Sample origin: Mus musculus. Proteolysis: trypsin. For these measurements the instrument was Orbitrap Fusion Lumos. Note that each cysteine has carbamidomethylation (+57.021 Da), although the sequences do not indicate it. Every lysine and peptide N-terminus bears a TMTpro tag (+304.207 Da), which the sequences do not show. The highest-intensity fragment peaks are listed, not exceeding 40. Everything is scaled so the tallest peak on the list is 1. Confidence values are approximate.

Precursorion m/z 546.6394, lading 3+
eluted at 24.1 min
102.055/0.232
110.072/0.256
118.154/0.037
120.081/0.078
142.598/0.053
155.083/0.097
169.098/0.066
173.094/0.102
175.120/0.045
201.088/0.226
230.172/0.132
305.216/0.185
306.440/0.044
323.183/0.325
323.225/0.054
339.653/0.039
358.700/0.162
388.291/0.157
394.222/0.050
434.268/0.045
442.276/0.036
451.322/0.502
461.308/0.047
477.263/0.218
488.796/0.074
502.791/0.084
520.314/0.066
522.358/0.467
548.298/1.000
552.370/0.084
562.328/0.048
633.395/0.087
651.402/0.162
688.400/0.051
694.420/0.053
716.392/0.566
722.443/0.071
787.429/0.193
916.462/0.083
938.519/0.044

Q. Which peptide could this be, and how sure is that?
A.
- GDAPAAEAEAK (firm, 99%)

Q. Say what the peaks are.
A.
548.298  b3
716.392  b5
451.322  y1
522.358  y2
102.055  E immonium
201.088  internal-AE
477.263  b2
787.429  b6
305.216  tag ion
651.402  y3
173.094  internal-AE-CO
633.395  y3-H2O
916.462  b7
722.443  y4
169.098  internal-AP
520.314  a3
688.400  a5

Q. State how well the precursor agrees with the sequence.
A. Theory gives m/z 546.6379; the error is then +2.8 ppm.

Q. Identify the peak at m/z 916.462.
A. Ion: b7. m/z: 916.462. Corresponds to the first 7 residues (GDAPAAE), charge 1+.